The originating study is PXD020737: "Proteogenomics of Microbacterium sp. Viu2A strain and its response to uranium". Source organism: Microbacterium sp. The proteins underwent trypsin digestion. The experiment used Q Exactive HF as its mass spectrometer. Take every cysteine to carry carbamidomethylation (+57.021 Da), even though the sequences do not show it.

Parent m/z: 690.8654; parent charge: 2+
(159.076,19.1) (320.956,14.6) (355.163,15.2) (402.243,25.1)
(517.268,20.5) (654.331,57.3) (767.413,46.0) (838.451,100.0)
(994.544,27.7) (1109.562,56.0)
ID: ASLDGVAIHDINR
Probability: 99%
Modifications: none | Elemental formula: C58H97N19O20 | Theoretical neutral mass: 1379.7157 Da | Explained intensity: 92% | Backbone bonds with an ion: 8 of 12 | Residues the ladder does not order: A1-S2, G5-V6, I11-R13
Fragment assignments:
  402.243 y3+
  517.268 y4+
  654.331 y5+
  767.413 y6+
  838.451 y7+
  994.544 y9+
  1109.562 y10+
  159.076 b2+